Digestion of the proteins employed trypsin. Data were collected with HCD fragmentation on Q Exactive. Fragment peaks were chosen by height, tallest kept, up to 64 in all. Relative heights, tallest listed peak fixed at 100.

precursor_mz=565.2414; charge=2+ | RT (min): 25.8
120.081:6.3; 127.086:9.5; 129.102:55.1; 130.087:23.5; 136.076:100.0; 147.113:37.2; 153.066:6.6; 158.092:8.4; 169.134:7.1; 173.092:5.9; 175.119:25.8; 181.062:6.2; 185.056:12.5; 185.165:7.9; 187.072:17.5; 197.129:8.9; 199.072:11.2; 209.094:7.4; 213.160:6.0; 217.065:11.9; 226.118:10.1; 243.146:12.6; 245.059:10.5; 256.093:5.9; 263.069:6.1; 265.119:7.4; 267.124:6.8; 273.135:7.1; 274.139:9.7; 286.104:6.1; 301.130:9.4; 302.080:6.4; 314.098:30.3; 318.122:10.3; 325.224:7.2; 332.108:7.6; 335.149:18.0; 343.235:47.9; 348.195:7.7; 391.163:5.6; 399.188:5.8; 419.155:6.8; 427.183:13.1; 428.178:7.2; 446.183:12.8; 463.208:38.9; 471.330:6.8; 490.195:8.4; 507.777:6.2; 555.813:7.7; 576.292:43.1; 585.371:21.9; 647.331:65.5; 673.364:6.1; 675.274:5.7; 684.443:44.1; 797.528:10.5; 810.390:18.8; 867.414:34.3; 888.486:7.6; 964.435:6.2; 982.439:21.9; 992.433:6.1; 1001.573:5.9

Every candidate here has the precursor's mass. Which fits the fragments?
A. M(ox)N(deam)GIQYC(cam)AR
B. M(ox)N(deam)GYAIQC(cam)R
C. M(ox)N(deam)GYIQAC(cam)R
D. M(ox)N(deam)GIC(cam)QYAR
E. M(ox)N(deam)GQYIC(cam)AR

Answer: B, M(ox)N(deam)GYAIQC(cam)R. Count of matched b and y ions: 5 for A, 9 for B, 7 for C, 5 for D and 5 for E.

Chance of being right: 99%
Marked peaks:
136.076  immonium Y
158.092  y1-NH3
175.119  y1
199.072  b2-CH4SO
245.059  b2-H2O
256.093  b3-CH4SO
263.069  b2
302.080  b3-H2O
318.122  y2-NH3
335.149  y2
419.155  b4-CH4SO
446.183  y3-NH3
463.208  y3
490.195  b5-CH4SO
576.292  y4
647.331  y5
810.390  y6
867.414  y7
982.439  y8